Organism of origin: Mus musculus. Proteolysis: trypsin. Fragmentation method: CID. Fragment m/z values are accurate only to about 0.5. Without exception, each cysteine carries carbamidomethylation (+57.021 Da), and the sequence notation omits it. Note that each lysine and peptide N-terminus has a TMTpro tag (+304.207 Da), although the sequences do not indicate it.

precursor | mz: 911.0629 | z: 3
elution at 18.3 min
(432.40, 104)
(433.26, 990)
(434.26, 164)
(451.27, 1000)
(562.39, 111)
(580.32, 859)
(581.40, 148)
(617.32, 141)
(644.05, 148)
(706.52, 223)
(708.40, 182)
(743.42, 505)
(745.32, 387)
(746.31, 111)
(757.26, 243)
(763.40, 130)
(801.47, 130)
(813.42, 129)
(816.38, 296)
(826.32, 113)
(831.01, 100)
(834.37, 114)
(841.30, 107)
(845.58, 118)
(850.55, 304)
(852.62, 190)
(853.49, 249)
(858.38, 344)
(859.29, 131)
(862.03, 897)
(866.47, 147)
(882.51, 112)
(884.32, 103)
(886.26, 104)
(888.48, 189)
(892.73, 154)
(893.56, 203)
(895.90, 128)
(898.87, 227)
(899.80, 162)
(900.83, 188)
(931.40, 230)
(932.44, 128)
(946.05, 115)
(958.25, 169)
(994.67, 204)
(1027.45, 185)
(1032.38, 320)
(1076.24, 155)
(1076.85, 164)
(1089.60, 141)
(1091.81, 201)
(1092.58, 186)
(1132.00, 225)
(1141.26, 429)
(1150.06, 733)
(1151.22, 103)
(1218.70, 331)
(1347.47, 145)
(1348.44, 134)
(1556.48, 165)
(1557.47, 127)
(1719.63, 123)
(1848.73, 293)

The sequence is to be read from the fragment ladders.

The 3+ precursor at m/z 911.0629 corresponds to a neutral mass of 2730.167 Da.

From a start of water plus a proton (19.018), the y ions read from the C-terminal end:
y1 451.27: +432.25 = K(+304.21)
y2 580.32: +129.05 = E
y3 743.42: +163.10 = Y
y4 858.38: +114.96 = D
Step from the final y ion to the whole peptide (MH+): 1872.79 = a stretch that the mass alone does not identify

b ladder, read from the N-terminal end, beginning with a proton (1.007):
b1 433.26: +432.25 = Q with the terminal +304.21
b3 617.32: +184.06 = a gap (could be A + L/I, or P + S, in either order)
b4 745.32: +128.00 = Q
b5 816.38: +71.06 = A
b6 931.40: +115.02 = D
b7 1032.38: +100.98 = T
b8 1089.60: +57.22 = G
b9 1218.70: +129.10 = E
b10 1347.47: +128.77 = E

Between the cleavages of b 1347.47 and y 858.38, by the precursor mass: 526.33 = a stretch that the mass alone does not identify

Partial sequence: Q[184.06]QADTGEE[526.33]DYEK.

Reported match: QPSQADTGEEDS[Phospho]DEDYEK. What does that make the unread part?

184.06 Da is PS, whose residues add up to 184.085.
526.33 Da is DS[Phospho]DE, whose residues add up to 526.095.
Its calculated mass is 2730.168 Da, and the precursor gives 2730.167.

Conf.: 99%
Peak assignments: 451.27 y1; 580.32 y2; 743.42 y3; 858.38 y4; 757.26 y9(2+); 850.55 y11(2+); 900.83 y12(2+); 958.25 y13(2+); 1150.06 y17(2+); 433.26 b1; 617.32 b3; 745.32 b4; 816.38 b5; 931.40 b6; 1032.38 b7; 1089.60 b8; 1218.70 b9; 1347.47 b10; 1076.85 b16(2+); 1141.26 b17(2+); 562.39 y2-18; 708.40 y9-98(2+); 801.47 y11-98(2+); 888.48 b14-98(2+); 946.05 b15-98(2+); 1027.45 b16-98(2+); 1091.81 b17-98(2+); 1132.00 b17-18(2+); 841.30 y11-18(2+) or y4-17; 581.40 y2+i; 746.31 b4+i; 859.29 y4+i; 932.44 b6+i; 1348.44 b10+i